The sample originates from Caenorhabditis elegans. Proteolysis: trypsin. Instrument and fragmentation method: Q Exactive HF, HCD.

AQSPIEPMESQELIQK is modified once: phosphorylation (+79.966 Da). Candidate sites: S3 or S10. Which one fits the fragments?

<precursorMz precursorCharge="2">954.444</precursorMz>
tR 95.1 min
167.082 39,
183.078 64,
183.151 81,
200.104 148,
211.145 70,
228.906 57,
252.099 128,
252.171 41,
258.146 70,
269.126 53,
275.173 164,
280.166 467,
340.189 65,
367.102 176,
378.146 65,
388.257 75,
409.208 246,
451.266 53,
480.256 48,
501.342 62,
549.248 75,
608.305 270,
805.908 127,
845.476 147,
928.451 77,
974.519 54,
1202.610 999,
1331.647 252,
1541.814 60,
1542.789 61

AQS[Phospho]PIEPMESQELIQK, with S3 as the site. The fragment evidence, b(3) at 367.102, y(10) at 1202.610 and y(11) at 1331.647, agrees with S3 but not with S10.

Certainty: almost certain, 99%
Peak assignments: 275.173: y(2); 388.257: y(3); 501.342: y(4); 845.476: y(7); 974.519: y(8); 1202.610: y(10); 1331.647: y(11); 200.104: b(2); 367.102: b(3); 258.146: y(2)-NH3; 805.908: y(14)-H3PO4++; 183.078: b(2)-NH3; 269.126: b(3)-H3PO4; 608.305: b(6)-H3PO4; 183.151: int PI-CO; 211.145: int PI; 340.189: int PIE; 378.146: int S[Phospho]PI